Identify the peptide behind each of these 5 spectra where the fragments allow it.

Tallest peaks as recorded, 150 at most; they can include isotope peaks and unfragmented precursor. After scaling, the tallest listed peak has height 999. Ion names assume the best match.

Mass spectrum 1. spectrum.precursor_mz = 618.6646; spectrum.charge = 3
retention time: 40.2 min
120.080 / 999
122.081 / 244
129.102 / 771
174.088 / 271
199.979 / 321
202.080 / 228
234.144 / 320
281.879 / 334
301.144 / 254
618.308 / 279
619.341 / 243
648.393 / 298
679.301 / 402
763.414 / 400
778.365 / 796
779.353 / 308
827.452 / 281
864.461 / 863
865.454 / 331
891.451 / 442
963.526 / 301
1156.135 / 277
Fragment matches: 234.14 y2 +SK, 648.39 y6, 763.41 y7 +D, 864.46 y8 +T, 963.53 y9 +V, 202.08 b2 +NS, 301.14 b3 +V, 679.30 b6 +LD(+21.98)Q, 778.37 b7 +V, 891.45 b8 +I, 129.10 y1-H2O, 174.09 a2
Shortlist:
#1 NSVLDQVIVTDSITLSK with a sodium ion in place of a proton (+21.982 Da); the site is not settled	90%
Neutral mass: 1852.972 Da

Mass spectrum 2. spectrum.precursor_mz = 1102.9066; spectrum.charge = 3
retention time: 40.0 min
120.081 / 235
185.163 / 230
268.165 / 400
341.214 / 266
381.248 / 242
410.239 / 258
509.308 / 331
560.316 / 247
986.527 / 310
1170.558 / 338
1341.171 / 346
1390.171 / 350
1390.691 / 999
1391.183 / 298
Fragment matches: 560.32 y5, 986.53 y9, 1170.56 y21(2+), 1341.17 y24(2+) +IEV, 1390.69 y25(2+) +V, 341.21 b3 +VLQ, 410.24 b4-H2O, 509.31 b5-H2O, 185.16 a2, 120.08 immonium F, 1391.18 y25(2+) M+1
Shortlist:
#1 VLQSVVIEVAGDDQ(+0.98)VTFDKFEANQLASLNR	30%
#2 VLQSVVIEVAGDDQVTFDKFEAN(+0.98)QLASLNR	10%
#3 VLQSVVIEVAGDDQVTFDKFEANQLASLNR via the M+1 peak	10%
Neutral mass: 3305.698 Da

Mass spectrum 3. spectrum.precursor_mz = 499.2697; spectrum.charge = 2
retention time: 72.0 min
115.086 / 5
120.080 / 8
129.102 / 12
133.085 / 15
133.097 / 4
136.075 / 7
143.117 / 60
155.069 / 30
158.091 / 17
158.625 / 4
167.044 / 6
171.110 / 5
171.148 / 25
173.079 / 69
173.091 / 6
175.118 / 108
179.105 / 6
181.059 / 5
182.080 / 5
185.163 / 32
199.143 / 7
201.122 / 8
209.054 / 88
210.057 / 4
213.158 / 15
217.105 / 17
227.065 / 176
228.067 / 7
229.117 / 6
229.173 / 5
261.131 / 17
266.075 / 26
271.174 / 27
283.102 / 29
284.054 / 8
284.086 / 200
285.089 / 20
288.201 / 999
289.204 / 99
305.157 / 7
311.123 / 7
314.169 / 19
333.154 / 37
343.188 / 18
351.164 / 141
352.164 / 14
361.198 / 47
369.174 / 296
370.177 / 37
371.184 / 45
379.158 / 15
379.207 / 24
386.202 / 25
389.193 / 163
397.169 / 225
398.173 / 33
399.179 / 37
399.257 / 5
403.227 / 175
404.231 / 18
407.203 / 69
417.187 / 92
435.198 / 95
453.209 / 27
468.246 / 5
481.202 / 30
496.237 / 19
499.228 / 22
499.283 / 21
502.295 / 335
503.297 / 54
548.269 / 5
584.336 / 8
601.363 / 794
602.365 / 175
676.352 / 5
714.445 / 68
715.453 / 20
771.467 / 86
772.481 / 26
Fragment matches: 175.12 y1 +R, 288.20 y2 +I, 403.23 y3 +D, 502.30 y4 +V, 601.36 y5 +V, 714.45 y6 +I, 771.47 y7 +G, 227.07 b2 +EN(-17.03), 284.09 b3 +G, 397.17 b4 +I, 496.24 b5 +V, 158.09 y1-NH3, 271.17 y2-NH3, 386.20 y3-NH3, 584.34 y5-NH3, 209.05 b2-H2O, 266.08 b3-H2O, 379.16 b4-H2O, 369.17 a4, 468.25 a5, 143.12 int(GI-CO), 171.11 int(GI), 171.15 int(VV-CO), 185.16 int(IV-CO), 199.14 int(VV), 201.12 int(DI-CO), 213.16 int(IV), 229.12 int(DI), 314.17 int(VVD), 210.06 b2-H2O M+1, 228.07 b2 M+1, 285.09 b3 M+1, 289.20 y2 M+1, 370.18 a4 M+1, 398.17 b4 M+1, 404.23 y3 M+1, 503.30 y4 M+1, 602.37 y5 M+1, 715.45 y6 M+1
Shortlist:
#1 EN(-17.03)GIVVDIR	75%
Neutral mass: 996.525 Da

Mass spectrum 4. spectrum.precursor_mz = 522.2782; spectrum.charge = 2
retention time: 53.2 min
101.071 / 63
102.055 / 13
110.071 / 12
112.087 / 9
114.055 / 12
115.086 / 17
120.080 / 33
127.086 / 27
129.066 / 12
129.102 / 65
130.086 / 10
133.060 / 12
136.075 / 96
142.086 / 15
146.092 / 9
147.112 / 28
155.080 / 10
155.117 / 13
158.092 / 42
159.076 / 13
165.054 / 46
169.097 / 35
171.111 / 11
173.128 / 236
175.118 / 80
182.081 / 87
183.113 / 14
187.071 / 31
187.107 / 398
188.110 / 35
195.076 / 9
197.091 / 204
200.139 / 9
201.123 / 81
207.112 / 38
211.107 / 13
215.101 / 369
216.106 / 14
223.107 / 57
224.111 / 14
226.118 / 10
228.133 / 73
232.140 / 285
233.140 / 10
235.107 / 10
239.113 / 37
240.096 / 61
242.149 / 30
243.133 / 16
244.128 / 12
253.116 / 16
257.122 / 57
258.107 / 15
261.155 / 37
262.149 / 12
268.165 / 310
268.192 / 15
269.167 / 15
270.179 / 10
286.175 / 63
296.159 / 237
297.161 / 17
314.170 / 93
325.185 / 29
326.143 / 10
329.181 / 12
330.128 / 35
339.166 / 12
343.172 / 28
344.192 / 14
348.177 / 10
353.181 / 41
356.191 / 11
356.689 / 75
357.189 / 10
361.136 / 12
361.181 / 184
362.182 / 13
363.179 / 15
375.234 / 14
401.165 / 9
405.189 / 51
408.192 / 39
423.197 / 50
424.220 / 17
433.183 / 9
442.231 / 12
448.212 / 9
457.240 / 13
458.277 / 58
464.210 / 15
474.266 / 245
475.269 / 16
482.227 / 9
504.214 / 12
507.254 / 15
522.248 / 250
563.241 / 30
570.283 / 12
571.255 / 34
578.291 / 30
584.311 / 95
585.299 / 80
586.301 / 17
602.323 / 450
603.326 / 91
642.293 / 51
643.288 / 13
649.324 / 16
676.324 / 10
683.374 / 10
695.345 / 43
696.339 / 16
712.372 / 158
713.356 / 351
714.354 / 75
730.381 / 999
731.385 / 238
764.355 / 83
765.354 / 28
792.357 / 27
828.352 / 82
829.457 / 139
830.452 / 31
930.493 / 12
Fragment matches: 175.12 y1 +R, 602.32 y5, 730.38 y7 +AG, 829.46 y8 +V, 930.49 y9 +T, 114.06 b1 +(+26.02)-S, 215.10 b2 +T, 314.17 b3 +V, 442.23 b5 +AG, 158.09 y1-NH3, 584.31 y5-H2O, 585.30 y5-NH3, 712.37 y7-H2O, 713.36 y7-NH3, 356.69 y7-H2O(2+), 457.24 y9-NH3(2+), 197.09 b2-H2O, 296.16 b3-H2O, 424.22 b5-H2O, 187.11 a2, 286.18 a3, 101.07 int(AG-CO), 129.07 int(AG), 171.11 int(VA), 173.13 int(TV-CO), 183.11 int(TV-H2O), 201.12 int(TV), 228.13 int(VAG), 242.15 int(GAL), 243.13 int(LE), 329.18 int(TVAG), 102.06 immonium E, 112.09 immonium R-NH3, 188.11 a2 M+1, 216.11 b2 M+1, 297.16 b3-H2O M+1, 357.19 y7-H2O(2+) M+1, 586.30 y5-NH3 M+1, 603.33 y5 M+1, 714.35 y7-NH3 M+1, 731.39 y7 M+1
Shortlist:
#1 (+26.02)-STVAGALENR	85%
Neutral mass: 1042.542 Da

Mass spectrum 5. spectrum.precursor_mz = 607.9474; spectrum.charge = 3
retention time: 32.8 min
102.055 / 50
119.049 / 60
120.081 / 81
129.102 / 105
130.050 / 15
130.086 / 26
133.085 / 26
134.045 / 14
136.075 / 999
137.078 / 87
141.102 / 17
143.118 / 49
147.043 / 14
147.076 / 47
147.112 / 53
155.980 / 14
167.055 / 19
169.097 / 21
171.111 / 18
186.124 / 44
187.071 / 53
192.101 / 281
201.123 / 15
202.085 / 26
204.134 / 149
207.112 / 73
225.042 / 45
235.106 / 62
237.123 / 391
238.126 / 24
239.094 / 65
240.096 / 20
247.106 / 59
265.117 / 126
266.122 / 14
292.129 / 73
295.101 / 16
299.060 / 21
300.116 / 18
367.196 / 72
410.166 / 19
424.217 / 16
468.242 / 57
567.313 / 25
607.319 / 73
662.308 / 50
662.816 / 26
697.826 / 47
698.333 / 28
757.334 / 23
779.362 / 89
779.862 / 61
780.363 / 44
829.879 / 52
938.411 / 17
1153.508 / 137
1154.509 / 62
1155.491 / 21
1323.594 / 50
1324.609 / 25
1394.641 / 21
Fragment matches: 147.11 y1 +K, 204.13 y2 +G, 367.20 y3 +Y, 468.24 y4 +T, 567.31 y5 +V, 938.41 y8 +YGE(+21.98), 1153.51 y11 +GGT, 1323.59 y13 +GI, 662.31 y13(2+), 1394.64 y14 +A, 697.83 y14(2+), 779.36 y15(2+) +Y, 829.88 y16(2+) +T, 265.12 b2 +YT, 129.10 y1-H2O, 130.09 y1-NH3, 186.12 y2-H2O, 757.33 y7-H2O, 247.11 b2-H2O, 410.17 b3-H2O, 237.12 a2, 143.12 int(GI-CO), 171.11 int(GI), 201.12 int(VT), 207.11 int(YA-CO), 235.11 int(YA), 292.13 int(YAG), 136.08 immonium Y, 137.08 immonium Y M+1, 238.13 a2 M+1, 266.12 b2 M+1, 662.82 y13(2+) M+1, 698.33 y14(2+) M+1, 779.86 y15(2+) M+1, 780.36 y15(2+) M+2, 1154.51 y11 M+1, 1324.61 y13 M+1
Shortlist:
#1 YTYAGIGGTYGEVTYGK with a sodium ion in place of a proton (+21.982 Da); the site is not settled	90%
Neutral mass: 1820.820 Da

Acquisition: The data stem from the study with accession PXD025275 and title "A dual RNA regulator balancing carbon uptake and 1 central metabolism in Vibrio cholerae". The sample was sourced from Vibrio cholerae O1 biovar El Tor str. N16961. Anti-FLAG co-immunoprecipitation from mid-log LB cultures; SP3 cleanup, reduction, alkylation, trypsin digestion; nanoLC on Acclaim PepMap C18 (50 cm) coupled to Q Exactive Plus; Proteome Discoverer SequestHT search. The sample: material: cell lysate immunoprecipitate; genotype: wild type with SPA-tagged vcdP over-expression plasmid; treatment: anti-FLAG pull-down; medium: LB; time: mid-log phase. Enzyme used for proteolysis: trypsin. The instrument was Q Exactive Plus, and the fragmentation method was HCD.